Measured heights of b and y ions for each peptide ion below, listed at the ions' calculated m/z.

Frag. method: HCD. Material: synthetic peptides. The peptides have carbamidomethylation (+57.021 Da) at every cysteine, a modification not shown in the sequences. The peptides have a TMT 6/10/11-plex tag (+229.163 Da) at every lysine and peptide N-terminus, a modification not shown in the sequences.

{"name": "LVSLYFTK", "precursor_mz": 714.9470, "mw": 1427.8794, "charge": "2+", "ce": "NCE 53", "mz_values": [343.254, 376.276, 442.323, 477.323, 529.355, 624.392, 642.439, 787.455, 805.502], "intensity_values": [100.0, 27.0, 42.0, 12.0, 47.0, 6.0, 8.0, 4.0, 2.0], "annotation": ["b1", "y1", "b2", "y2", "b3", "y3", "b4", "y4", "b5"]}

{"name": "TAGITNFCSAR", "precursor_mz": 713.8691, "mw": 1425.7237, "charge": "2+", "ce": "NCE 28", "mz_values": [175.119, 246.156, 331.218, 333.188, 402.255, 459.276, 493.219, 572.361, 640.287, 673.408, 787.451, 855.378, 934.520, 1025.483, 1094.550, 1096.520, 1181.582, 1252.619], "intensity_values": [84.0, 14.0, 100.0, 9.0, 57.0, 36.0, 7.0, 65.0, 18.0, 32.0, 54.0, 44.0, 28.0, 44.0, 15.0, 60.0, 12.0, 22.0], "annotation": ["y1", "y2", "b1", "y3", "b2", "b3", "y4", "b4", "y5", "b5", "b6", "y7", "b7", "y9", "b8", "y10", "b9", "b10"]}

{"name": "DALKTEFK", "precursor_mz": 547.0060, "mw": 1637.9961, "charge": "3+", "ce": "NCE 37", "mz_values": [345.197, 376.276, 416.234, 443.792, 494.316, 523.344, 529.318, 555.850, 558.837, 612.392, 632.371, 647.910, 652.387, 753.434], "intensity_values": [79.0, 47.0, 37.0, 30.0, 10.0, 60.0, 36.0, 25.0, 55.0, 27.0, 24.0, 100.0, 27.0, 55.0], "annotation": ["b1", "y1", "b2", "b4 2+", "b5 2+", "y2", "b3", "y5 2+", "b6 2+", "y6 2+", "b7 2+", "y7 2+", "y3", "y4"]}

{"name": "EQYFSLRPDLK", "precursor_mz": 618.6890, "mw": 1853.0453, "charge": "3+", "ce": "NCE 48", "mz_values": [359.213, 376.276, 487.271, 489.360, 577.314, 602.866, 604.387, 650.335, 683.354, 684.398, 701.440, 797.403, 884.435, 997.519], "intensity_values": [65.0, 39.0, 100.0, 66.0, 3.0, 2.0, 15.0, 59.0, 9.0, 5.0, 33.0, 24.0, 16.0, 3.0], "annotation": ["b1", "y1", "b2", "y2", "b7 2+", "y8 2+", "y3", "b3", "b9 2+", "y9 2+", "y4", "b4", "b5", "b6"]}